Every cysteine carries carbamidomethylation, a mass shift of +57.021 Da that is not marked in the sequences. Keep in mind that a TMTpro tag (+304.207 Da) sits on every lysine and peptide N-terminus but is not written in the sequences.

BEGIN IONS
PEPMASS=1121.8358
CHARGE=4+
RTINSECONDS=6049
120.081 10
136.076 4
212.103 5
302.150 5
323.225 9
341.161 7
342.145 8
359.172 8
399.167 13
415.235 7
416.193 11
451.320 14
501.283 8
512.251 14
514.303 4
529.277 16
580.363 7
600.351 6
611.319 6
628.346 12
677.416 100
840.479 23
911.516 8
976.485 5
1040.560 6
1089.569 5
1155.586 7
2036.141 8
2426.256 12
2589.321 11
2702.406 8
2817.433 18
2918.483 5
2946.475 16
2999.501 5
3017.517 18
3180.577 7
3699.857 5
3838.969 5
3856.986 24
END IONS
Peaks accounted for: 451.320 (y1 +K), 580.363 (y2 +E), 677.416 (y3 +P), 840.479 (y4 +Y), 911.516 (y5 +A), 1040.560 (y6 +E), 1155.586 (y7 +D), 302.150 (internal PFG), 415.235 (internal PFGL), 514.303 (internal PFGLV), 120.081 (imm F), 136.076 (imm Y)
Ranked matches:
- NPFGLVPVLENTQGHLITESVITCEYLDEAYPEK	toss-up
Neutral mass: 4483.314 Da

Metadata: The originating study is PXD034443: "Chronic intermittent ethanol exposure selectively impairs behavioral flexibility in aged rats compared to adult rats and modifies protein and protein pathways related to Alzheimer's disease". The sample originates from Rattus norvegicus. Conditions of this sample: material: hippocampus; time: young adult (8 weeks old at start); tmt mix: ethanol gavage and water gavage rats; fraction: 1. enzyme=trypsin. Which instrument? Q Exactive HF.